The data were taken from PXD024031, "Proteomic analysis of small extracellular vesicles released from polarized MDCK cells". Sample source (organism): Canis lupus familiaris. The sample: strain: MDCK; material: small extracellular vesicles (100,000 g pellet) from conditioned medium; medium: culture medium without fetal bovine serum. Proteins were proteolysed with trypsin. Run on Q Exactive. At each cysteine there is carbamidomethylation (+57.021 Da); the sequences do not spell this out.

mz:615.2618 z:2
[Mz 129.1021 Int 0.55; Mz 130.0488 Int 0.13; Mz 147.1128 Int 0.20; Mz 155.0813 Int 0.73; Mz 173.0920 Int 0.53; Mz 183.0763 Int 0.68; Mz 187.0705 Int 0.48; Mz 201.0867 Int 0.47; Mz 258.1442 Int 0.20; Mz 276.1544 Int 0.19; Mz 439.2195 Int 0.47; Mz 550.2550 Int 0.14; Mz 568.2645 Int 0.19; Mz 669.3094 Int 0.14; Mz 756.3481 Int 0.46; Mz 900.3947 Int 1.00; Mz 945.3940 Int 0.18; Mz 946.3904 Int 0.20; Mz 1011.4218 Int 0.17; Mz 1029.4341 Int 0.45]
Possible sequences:
#1 EAEGSSTEYEK (firm)
Modifications: none; Mass error: -0.4 ppm; Intensity explained: 84%
Interpreted peaks: 147.11 -> y1; 276.15 -> y2; 439.22 -> y3; 568.26 -> y4; 669.31 -> y5; 756.35 -> y6; 900.39 -> y8; 1029.43 -> y9; 201.09 -> b2; 129.10 -> y1-H2O; 258.14 -> y2-H2O; 550.26 -> y4-H2O; 1011.42 -> y9-H2O; 183.08 -> b2-H2O; 173.09 -> a2; 187.07 -> int EG